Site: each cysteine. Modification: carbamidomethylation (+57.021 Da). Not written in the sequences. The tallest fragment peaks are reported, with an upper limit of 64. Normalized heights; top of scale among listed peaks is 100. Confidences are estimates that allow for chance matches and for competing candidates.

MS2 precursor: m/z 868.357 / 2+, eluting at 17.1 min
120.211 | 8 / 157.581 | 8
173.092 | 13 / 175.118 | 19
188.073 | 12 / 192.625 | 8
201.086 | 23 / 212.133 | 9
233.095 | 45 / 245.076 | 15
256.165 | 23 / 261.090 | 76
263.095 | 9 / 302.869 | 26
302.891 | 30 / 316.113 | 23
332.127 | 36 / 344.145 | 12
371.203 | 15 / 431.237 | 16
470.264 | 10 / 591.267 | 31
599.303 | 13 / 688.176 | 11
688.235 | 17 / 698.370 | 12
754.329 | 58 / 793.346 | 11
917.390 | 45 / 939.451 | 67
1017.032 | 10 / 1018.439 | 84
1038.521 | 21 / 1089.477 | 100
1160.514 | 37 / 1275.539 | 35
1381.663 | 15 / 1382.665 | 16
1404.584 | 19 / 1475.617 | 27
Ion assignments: 175.118 is y1; 431.237 is y3; 591.267 is y4; 754.329 is y5; 917.390 is y6; 1018.439 is y7; 1089.477 is y8; 1160.514 is y9; 1275.539 is y10; 1404.584 is y11; 1475.617 is y12; 261.090 is b2; 332.127 is b3; 233.095 is a2; 173.092 is internal AT; 201.086 is internal EA; 245.076 is internal ED; 316.113 is internal AED
Peptide matches:
- MEAEDAATYYCQQR	0.99
Mods: only the fixed ones
Molecular formula: C71H106N20O27S2
Bonds covered: 11 of 13
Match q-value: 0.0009
Neutral mass: 1734.699 Da
Likely interfering peptide: VGVVDEVVPEDQVHSK (2+), giving 256.165 is b3; 371.203 is y3; 599.303 is b6; 698.370 is b7; 939.451 is y8; 1038.521 is y9; 1381.663 is y12

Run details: Sample species: Mus musculus. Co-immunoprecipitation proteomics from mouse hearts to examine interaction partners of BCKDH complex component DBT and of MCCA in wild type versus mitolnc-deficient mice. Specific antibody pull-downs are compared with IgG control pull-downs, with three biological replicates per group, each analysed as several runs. Sample conditions: treatment: IgG control pull-down. The protease used was trypsin. Setup: Q Exactive, HCD.